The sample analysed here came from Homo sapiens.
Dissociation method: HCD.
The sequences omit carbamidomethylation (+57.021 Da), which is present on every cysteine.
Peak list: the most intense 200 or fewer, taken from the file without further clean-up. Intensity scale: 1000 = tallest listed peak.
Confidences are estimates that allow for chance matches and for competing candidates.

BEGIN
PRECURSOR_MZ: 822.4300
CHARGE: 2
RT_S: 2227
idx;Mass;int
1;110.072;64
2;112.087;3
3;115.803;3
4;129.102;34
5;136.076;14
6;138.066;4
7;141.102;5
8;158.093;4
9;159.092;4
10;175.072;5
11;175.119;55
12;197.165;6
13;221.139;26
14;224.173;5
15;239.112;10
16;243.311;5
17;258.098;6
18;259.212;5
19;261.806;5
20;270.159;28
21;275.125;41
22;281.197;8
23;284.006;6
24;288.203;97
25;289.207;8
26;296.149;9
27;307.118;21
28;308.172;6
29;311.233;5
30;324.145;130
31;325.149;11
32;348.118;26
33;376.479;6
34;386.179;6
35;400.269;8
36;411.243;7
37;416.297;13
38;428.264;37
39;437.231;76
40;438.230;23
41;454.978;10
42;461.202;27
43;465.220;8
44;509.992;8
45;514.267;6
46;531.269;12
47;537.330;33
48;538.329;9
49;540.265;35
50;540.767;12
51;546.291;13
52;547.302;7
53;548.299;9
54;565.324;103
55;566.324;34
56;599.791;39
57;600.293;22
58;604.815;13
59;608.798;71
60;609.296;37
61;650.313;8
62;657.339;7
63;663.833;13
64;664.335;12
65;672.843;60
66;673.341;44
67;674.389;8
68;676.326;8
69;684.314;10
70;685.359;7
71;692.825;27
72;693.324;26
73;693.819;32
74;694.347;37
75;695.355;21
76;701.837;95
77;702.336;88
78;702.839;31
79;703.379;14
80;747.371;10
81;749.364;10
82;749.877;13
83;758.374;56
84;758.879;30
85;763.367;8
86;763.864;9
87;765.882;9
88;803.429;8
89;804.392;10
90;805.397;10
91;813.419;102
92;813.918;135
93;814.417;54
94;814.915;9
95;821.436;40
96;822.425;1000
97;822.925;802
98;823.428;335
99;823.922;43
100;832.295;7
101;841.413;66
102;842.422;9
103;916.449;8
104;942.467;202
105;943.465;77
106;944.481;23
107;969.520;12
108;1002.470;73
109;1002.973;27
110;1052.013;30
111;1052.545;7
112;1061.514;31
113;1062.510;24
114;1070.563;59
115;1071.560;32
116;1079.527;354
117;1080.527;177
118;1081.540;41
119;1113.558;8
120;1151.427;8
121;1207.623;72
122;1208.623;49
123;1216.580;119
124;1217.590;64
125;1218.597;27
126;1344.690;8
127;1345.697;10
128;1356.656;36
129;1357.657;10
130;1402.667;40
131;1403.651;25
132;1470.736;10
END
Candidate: KIWHHTFYNELR
Confidence in the match: fairly confident
Other possibilities: n/a
Modified residues: none | Molecular formula: C78H110N22O18 | Theoretical neutral mass: 1642.8368 Da | Mass error: +5.2 ppm | Share of listed intensity explained: 84% | Neutral mass: 1642.845 Da
Identified fragments:
imm H	110.072
imm R-NH3	112.087
imm Y	136.076
y1-NH3	158.093
imm W	159.092
y1	175.119
b2-H2O	224.173
int(HT)	239.112
int(HH)	275.125
y2	288.203
y2 isotope	289.207
int(WH-CO)	296.149
int(WH)	324.145
int(WH) isotope	325.149
int(HTF)	386.179
a3	400.269
b3-NH3	411.243
b3	428.264
int(IWH)	437.231
int(IWH) isotope	438.230
int(WHH)	461.202
y4-NH3	514.267
y8-H2O++	531.269
a4	537.330
a4 isotope	538.329
y8++	540.265
y8++ isotope	540.767
b4-NH3	548.299
b4	565.324
b4 isotope	566.324
y9-H2O++	599.791
y9-H2O++ isotope	600.293
y9++	608.798
y9++ isotope	609.296
b5-NH3	685.359
y10-H2O++	692.825
y10-H2O++ isotope	693.324
y10-H2O++ 2nd isotope	693.819
y5	694.347
y5 isotope	695.355
y10++	701.837
y10++ isotope	702.336
y10++ 2nd isotope	702.839
y11-H2O++	749.364
y11++	758.374
y11++ isotope	758.879
b6	803.429
parent-H2O++	813.419
parent-NH3++	813.918
parent-NH3++ isotope	814.417
parent-NH3++ 2nd isotope	814.915
parent++	822.425
parent++ isotope	822.925
parent++ 2nd isotope	823.428
parent++ 3rd isotope	823.922
y6	841.413
y6 isotope	842.422
y7	942.467
y7 isotope	943.465
y8-H2O	1061.514
y8-H2O isotope	1062.510
y8	1079.527
y8 isotope	1080.527
y8 2nd isotope	1081.540
b8	1113.558
y9	1216.580
y9 isotope	1217.590
y9 2nd isotope	1218.597
b10	1356.656
b10 isotope	1357.657
y10	1402.667